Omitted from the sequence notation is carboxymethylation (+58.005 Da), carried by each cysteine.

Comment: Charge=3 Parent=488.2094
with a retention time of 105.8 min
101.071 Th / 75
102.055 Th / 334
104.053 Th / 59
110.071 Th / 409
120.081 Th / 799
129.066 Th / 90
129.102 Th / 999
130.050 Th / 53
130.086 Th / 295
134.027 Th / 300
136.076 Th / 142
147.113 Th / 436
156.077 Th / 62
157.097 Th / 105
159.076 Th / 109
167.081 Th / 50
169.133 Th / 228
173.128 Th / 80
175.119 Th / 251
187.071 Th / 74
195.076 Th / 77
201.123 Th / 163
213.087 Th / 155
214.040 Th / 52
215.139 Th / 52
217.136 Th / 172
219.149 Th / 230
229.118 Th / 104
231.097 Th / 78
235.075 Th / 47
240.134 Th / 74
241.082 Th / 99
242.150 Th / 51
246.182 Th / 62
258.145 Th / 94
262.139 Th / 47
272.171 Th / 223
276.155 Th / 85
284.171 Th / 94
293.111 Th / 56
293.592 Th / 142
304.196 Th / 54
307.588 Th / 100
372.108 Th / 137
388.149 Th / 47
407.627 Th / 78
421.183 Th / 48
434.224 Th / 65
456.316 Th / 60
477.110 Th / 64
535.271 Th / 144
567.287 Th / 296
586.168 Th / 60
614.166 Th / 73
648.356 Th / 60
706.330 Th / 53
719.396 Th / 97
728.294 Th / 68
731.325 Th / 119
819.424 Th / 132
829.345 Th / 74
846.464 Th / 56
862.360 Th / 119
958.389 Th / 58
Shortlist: {"EEFVETCPGEHK": "near certain"}
Mods: only the fixed ones; Molecular formula: C62H91N15O24S; Calculated mass: 1461.6082 Da; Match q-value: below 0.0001; Source protein: Microtubule-associated protein (MAP2, A0A2R8P7U8); Taxon: Callithrix jacchus; Measured neutral mass: 1461.606 Da
Explained peaks:
101.071 Th / 75 unassigned
102.055 Th / 334 a1
104.053 Th / 59 unassigned
110.071 Th / 409 Imm-H
120.081 Th / 799 Imm-F
129.066 Th / 90 unassigned
129.102 Th / 999 y1-H2O
130.050 Th / 53 unassigned
130.086 Th / 295 y1-NH3
134.027 Th / 300 unassigned
136.076 Th / 142 unassigned
147.113 Th / 436 y1
156.077 Th / 62 unassigned
157.097 Th / 105 unassigned
159.076 Th / 109 unassigned
167.081 Th / 50 unassigned
169.133 Th / 228 unassigned
173.128 Th / 80 unassigned
175.119 Th / 251 unassigned
187.071 Th / 74 unassigned
195.076 Th / 77 unassigned
201.123 Th / 163 unassigned
213.087 Th / 155 unassigned
214.040 Th / 52 unassigned
215.139 Th / 52 unassigned
217.136 Th / 172 unassigned
219.149 Th / 230 unassigned
229.118 Th / 104 unassigned
231.097 Th / 78 a2
235.075 Th / 47 unassigned
240.134 Th / 74 unassigned
241.082 Th / 99 b2-H2O
242.150 Th / 51 unassigned
246.182 Th / 62 unassigned
258.145 Th / 94 unassigned
262.139 Th / 47 unassigned
272.171 Th / 223 unassigned
276.155 Th / 85 unassigned
284.171 Th / 94 y2
293.111 Th / 56 unassigned
293.592 Th / 142 unassigned
304.196 Th / 54 unassigned
307.588 Th / 100 unassigned
372.108 Th / 137 unassigned
388.149 Th / 47 b3-H2O
407.627 Th / 78 unassigned
421.183 Th / 48 internal PGEH
434.224 Th / 65 unassigned
456.316 Th / 60 unassigned
477.110 Th / 64 unassigned
535.271 Th / 144 unassigned
567.287 Th / 296 y5
586.168 Th / 60 unassigned
614.166 Th / 73 unassigned
648.356 Th / 60 unassigned
706.330 Th / 53 unassigned
719.396 Th / 97 unassigned
728.294 Th / 68 y6
731.325 Th / 119 unassigned
819.424 Th / 132 unassigned
829.345 Th / 74 y7
846.464 Th / 56 unassigned
862.360 Th / 119 unassigned
958.389 Th / 58 y8

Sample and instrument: Species listed for the study: Callithrix jacchus and Mus musculus. Proteins were digested with trypsin. Fragmentation by HCD; spectra measured on Q Exactive HF-X.